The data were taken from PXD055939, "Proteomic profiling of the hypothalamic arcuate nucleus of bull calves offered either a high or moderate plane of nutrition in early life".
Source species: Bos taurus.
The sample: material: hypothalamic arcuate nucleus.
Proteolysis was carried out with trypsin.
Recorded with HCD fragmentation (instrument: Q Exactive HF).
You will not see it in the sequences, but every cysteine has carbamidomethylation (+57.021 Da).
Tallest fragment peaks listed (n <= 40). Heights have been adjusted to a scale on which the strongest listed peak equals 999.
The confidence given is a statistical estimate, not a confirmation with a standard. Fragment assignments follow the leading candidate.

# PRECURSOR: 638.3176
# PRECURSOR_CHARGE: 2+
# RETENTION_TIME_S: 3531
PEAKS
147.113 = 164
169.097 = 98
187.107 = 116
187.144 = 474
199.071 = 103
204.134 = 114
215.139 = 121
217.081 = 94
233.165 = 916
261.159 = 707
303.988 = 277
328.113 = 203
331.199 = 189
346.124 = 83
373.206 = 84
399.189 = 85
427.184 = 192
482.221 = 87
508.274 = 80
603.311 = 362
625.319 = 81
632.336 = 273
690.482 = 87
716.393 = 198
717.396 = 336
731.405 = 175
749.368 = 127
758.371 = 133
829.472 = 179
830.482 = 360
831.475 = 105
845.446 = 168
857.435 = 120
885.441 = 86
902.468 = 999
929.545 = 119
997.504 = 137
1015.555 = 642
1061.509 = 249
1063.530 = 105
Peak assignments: y1 at 147.113; y2-NH3 at 187.107; a2 at 187.144; y2 at 204.134; b2 at 215.139; y4 at 482.221; y6 at 758.371; y7 at 857.435; y9-CH4SO at 997.504
Rank 1: TLGM(ox)VYIYDGK (high)
Molecular formula: C58H90N12O18S
Calculated mass: 1274.6217 Da
Precursor mass error: -0.8 ppm
Observed mass: 1274.621 Da
Another precursor seems to contribute: IFIGNVNNSGLK, charge 2, m/z 638.36; its peaks: b2 at 261.159; y6 at 632.336; y7 at 731.405; y8 at 845.446; y9 at 902.468; y10 at 1015.555